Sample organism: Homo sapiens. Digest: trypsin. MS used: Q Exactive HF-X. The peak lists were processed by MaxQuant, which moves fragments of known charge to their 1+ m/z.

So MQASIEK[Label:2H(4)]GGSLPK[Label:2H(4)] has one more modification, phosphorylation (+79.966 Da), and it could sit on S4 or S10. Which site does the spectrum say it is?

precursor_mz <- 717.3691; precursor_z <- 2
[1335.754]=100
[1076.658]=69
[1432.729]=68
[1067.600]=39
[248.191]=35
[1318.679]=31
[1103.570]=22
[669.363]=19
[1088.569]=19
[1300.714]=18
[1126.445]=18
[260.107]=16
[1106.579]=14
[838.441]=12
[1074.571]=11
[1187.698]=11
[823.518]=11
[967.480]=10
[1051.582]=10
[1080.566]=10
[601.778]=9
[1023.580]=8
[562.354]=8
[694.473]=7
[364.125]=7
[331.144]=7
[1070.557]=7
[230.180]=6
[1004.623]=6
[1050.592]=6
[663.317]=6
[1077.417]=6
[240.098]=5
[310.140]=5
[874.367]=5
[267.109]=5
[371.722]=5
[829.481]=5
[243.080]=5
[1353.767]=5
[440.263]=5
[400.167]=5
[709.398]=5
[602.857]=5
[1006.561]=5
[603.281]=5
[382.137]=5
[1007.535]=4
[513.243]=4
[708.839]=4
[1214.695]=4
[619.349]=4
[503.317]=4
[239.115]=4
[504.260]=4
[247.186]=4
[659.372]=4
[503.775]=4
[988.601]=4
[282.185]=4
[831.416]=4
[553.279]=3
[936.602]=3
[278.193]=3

Take y6 at 562.354, y7 at 694.473 and y8 at 823.518: this evidence fits S4 and not S10. The modification is on S4: MQAS[Phospho]IEK[Label:2H(4)]GGSLPK[Label:2H(4)].

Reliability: very strong
Fragment matches: 230.18 (y2-H2O), 243.08 (b2-NH3), 248.19 (y2), 260.11 (b2), 331.14 (b3), 400.17 (b4-H3PO4), 503.32 (y10-H3PO4^2+), 513.24 (b5-H3PO4), 562.35 (y6), 602.86 (y12-H3PO4^2+), 694.47 (y7), 823.52 (y8), 936.60 (y9), 1076.66 (y11-H3PO4), 1088.57 (b11-H3PO4)